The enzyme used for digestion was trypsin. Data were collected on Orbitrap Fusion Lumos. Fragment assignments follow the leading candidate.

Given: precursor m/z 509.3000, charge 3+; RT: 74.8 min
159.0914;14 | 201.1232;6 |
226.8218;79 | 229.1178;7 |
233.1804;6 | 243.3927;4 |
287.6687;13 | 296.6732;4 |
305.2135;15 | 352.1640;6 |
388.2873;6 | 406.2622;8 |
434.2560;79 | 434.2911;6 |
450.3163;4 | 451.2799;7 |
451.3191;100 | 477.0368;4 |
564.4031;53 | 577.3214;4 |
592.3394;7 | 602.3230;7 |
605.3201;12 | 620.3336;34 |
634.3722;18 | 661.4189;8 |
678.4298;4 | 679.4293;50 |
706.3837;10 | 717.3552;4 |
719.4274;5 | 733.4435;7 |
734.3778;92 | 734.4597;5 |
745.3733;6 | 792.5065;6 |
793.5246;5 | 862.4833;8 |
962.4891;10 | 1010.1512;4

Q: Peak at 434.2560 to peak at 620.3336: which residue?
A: The distance between the peaks is 186.0776, which fits the residue mass of tryptophan (W), 186.0793.

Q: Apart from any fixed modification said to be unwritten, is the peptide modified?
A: Yes. Modification entry: a TMTpro tag on the N-terminus and a TMTpro tag on K7.

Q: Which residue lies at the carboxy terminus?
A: Lysine, written K.

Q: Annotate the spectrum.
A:
- y1, 451.3191
- b3, 734.3778
- b1, 434.2560
- y2, 564.4031
- y3, 679.4293
- b2, 620.3336
- whole tag, 305.2135
- W immonium, 159.0914
- a3, 706.3837
- b5, 962.4891
- y3-H2O, 661.4189
- a1, 406.2622
- a2, 592.3394
- ID internal, 229.1178
- b2-H2O, 602.3230
- ID-CO internal, 201.1232
- y1-NH3, 434.2911
- y4, 792.5065
- b3-NH3, 717.3552

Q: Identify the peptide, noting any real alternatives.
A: [+304.2071]-EWNIDLK[+304.2071]
Estimated probability: 99%

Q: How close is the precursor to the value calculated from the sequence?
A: The calculated value is m/z 509.3005, and the resulting error is -1.0 ppm.

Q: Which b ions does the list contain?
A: b1, b2, b3 and b5.